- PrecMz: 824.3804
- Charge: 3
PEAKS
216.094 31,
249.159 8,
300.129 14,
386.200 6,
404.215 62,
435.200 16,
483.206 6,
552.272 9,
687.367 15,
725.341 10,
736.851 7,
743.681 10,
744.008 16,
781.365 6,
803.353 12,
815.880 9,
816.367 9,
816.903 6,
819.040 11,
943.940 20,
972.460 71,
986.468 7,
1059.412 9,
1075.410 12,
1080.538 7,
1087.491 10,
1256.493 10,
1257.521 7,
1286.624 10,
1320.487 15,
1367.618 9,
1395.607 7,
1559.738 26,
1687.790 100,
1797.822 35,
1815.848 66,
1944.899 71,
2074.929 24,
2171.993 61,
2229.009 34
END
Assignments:
m/z 1687.790: y18
m/z 972.460: y21^2
m/z 1815.848: y19
m/z 404.215: y4
m/z 2171.993: y23
m/z 1797.822: y19-H2O
m/z 2229.009: y24
m/z 1559.738: y16
m/z 2074.929: y22
m/z 943.940: y20^2
m/z 687.367: y7
m/z 300.129: b4
m/z 743.681: y24^3
m/z 1286.624: y13
m/z 815.880: y17^2
m/z 986.468: y10
m/z 736.851: y15^2
m/z 386.200: y4-H2O
Possible sequences:
1) GANGPMGAQGASGESGRP(+15.99)GEP(+15.99)GLP(+15.99)GSK, probability 70%
Precursor neutral mass: 2470.119 Da

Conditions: In terms of species, the sample is from Danio rerio. The study asks how Notch signaling affects bone regeneration after mandibular injury in zebrafish, using pharmacological Notch inhibition and conditional transgenic Notch stimulation. Proteomics of the regenerating mandible tissue was used to examine how Notch shapes the metabolic landscape of the callus. Recorded for this sample: material: regenerating mandible tissue. Peptides were generated by digestion with trypsin. Instrument of acquisition: Q Exactive HF. Note that fragments of known charge are reported as if singly charged.